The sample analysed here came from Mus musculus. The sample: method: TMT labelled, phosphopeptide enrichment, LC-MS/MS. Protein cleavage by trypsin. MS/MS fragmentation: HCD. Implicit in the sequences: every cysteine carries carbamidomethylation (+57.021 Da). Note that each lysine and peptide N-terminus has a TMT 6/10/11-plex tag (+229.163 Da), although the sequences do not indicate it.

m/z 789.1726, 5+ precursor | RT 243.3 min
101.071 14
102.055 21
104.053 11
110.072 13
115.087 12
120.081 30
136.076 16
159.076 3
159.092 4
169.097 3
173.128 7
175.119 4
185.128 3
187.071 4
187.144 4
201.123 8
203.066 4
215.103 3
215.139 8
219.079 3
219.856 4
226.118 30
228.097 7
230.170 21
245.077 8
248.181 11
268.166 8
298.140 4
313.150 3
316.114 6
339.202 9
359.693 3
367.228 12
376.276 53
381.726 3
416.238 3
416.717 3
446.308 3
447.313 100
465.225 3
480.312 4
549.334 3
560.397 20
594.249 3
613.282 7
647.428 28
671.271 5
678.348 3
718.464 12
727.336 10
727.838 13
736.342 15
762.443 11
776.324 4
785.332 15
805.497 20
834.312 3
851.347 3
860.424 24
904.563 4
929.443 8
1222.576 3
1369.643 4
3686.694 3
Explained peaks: imm Q = 101.071 | imm E = 102.055 | imm M = 104.053 | imm H = 110.072 | internal TG = 159.076 | internal SI-CO = 173.128 | internal LA = 185.128 | internal AD = 187.071 | internal TL-CO = 187.144 | internal SI = 201.123 | internal DS = 203.066 | internal VD = 215.103 | internal TL = 215.139 | internal PQ = 226.118 | intact tag = 230.170 | internal DE = 245.077 | internal SPQ = 313.150 | internal ADE = 316.114 | internal PQL = 339.202 | b1+ = 367.228 | y1+ = 376.276 | b5-H3PO4++ = 381.726 | y2+ = 447.313 | b6-H3PO4++ = 465.225 | b2+ = 480.312 | b3-H3PO4+ = 549.334 | y3+ = 560.397 | y4+ = 647.428 | b10-H3PO4++ = 671.271 | y5+ = 718.464 | b5-H3PO4+ = 762.443 | b12-H3PO4++ = 785.332 | y6+ = 805.497 | b12++ = 834.312 | b5+ = 860.424 | y7+ = 904.563 | b6-H3PO4+ = 929.443
Peptide call: HLS[Phospho]NVS[Phospho]S[Phospho]TGSIDMVDSPQLATLADEVSASLAK [35%]; else HLS[Phospho]NVS[Phospho]STGS[Phospho]IDMVDSPQLATLADEVSASLAK [30%]; else HLS[Phospho]NVS[Phospho]ST[Phospho]GSIDMVDSPQLATLADEVSASLAK [20%]
The site of the modification is ambiguous.
Source protein: Microtubule-associated protein tau (Mapt, P10637) | Taxon: Mus musculus